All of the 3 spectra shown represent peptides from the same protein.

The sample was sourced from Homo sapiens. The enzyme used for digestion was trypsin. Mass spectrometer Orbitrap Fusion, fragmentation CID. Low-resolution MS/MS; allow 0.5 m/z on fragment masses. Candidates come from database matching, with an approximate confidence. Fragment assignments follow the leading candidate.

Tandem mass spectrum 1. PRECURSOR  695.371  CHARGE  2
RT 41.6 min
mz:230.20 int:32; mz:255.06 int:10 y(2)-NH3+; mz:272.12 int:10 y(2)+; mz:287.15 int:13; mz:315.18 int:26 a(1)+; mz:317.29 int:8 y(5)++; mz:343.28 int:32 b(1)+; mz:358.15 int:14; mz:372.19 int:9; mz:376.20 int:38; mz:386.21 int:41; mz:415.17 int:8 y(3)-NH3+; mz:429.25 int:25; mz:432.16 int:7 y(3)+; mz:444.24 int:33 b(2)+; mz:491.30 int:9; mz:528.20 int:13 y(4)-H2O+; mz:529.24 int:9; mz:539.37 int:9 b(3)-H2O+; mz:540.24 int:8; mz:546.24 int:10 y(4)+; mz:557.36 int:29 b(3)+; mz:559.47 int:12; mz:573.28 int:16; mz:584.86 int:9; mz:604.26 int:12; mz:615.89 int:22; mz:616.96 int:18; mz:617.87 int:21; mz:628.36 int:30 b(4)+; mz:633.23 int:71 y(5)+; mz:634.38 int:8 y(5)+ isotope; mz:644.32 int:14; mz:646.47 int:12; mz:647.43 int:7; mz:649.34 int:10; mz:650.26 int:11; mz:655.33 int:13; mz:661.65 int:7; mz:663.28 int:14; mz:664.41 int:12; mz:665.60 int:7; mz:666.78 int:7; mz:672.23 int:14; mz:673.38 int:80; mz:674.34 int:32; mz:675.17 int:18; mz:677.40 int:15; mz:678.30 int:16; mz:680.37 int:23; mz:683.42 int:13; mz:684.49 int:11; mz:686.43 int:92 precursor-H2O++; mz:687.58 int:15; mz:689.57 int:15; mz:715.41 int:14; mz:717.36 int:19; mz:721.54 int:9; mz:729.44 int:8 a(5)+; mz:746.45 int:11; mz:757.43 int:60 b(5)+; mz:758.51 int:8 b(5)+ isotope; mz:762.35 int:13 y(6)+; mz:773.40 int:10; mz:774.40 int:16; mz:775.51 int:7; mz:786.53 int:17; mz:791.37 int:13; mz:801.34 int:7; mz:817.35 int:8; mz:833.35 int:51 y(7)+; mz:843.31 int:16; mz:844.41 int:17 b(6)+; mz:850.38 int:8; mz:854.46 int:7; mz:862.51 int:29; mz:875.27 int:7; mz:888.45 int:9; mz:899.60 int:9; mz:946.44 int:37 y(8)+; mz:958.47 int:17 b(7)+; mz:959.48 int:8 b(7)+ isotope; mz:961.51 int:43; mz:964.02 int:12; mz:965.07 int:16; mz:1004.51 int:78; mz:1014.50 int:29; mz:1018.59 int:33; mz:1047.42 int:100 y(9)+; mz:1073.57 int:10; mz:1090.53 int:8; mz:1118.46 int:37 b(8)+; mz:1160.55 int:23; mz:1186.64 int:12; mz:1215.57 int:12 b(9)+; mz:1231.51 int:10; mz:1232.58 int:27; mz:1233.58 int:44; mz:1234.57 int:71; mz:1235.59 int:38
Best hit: (tmt)-LTIAESNC(cam)PR - 0.99

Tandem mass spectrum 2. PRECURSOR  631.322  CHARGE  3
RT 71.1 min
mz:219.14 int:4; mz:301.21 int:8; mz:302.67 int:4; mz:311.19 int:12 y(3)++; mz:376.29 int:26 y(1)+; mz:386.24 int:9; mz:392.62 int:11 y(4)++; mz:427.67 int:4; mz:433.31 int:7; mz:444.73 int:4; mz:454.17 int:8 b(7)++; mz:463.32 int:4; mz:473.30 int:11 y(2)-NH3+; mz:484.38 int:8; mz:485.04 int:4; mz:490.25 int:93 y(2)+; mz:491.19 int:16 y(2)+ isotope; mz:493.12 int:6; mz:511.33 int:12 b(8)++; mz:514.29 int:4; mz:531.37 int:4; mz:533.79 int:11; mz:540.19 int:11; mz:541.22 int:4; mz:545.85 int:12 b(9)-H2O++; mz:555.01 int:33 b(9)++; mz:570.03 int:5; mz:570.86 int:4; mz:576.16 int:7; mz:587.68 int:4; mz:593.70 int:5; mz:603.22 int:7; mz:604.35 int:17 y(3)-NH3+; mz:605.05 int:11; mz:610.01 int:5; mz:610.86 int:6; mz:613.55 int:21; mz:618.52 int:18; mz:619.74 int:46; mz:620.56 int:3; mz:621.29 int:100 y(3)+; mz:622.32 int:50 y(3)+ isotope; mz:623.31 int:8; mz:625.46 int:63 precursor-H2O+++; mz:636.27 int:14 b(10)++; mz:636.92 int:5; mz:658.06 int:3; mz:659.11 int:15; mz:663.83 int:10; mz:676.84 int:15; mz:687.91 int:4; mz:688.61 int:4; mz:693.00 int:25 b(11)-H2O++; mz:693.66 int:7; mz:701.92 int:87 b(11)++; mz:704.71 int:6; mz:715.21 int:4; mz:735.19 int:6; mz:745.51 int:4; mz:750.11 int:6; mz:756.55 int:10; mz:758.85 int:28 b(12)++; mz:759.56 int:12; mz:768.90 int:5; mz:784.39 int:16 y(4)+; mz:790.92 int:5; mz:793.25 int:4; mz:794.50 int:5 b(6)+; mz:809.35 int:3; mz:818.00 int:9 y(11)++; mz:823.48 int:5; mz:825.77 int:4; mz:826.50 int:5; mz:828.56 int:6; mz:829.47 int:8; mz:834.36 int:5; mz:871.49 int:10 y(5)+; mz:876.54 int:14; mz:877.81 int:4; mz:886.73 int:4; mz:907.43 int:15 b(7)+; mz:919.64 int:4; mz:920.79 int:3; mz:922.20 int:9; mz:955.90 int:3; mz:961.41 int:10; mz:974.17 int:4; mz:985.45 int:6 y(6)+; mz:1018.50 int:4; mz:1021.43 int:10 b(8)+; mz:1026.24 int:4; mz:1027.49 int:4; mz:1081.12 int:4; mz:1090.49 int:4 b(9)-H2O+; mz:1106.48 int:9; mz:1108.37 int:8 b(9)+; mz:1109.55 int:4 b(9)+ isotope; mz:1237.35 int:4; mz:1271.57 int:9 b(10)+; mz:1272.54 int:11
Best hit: TRPEFYLNSYMNK(tmt) - 0.99

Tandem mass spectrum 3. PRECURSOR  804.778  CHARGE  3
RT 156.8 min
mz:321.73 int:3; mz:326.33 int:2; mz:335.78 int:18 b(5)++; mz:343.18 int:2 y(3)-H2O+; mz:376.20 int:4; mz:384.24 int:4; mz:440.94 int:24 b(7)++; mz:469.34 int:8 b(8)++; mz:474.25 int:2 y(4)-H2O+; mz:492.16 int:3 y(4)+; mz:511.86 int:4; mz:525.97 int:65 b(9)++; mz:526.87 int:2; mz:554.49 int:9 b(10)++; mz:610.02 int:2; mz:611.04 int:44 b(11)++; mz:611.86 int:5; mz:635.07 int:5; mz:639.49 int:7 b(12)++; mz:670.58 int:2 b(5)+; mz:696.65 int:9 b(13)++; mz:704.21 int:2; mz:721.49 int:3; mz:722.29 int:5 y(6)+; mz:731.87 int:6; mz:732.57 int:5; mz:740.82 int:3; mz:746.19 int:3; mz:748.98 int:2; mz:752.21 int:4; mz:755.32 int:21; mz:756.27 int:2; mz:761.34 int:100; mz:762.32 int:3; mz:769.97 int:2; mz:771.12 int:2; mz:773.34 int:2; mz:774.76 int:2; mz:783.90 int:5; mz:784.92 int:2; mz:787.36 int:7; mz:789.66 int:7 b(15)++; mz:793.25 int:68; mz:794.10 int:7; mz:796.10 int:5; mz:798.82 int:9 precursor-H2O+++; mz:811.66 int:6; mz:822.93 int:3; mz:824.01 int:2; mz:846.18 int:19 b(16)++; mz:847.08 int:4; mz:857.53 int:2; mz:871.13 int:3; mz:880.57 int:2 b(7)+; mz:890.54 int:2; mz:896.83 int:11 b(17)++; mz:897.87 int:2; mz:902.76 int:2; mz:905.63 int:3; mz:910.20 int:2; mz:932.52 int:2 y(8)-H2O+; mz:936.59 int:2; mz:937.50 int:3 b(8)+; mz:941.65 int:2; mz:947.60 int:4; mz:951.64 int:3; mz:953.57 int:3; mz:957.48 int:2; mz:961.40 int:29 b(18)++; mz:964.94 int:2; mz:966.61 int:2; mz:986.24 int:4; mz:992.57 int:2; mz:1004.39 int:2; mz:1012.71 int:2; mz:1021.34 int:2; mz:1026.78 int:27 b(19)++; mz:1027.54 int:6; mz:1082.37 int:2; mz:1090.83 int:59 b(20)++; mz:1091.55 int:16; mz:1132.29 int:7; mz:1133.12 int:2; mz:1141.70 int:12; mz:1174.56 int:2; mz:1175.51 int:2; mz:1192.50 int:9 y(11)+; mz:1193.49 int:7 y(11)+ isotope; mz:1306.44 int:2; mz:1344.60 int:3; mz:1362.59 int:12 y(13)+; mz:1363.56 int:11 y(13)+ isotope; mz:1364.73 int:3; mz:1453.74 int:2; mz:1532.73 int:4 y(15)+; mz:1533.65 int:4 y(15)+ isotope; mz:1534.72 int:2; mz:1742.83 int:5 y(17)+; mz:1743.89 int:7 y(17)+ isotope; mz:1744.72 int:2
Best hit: (tmt)-RGGAVPIGIGIGNADITEMQTI - 0.99

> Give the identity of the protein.
Collagen alpha-3(VI) chain (COL6A3, P12111).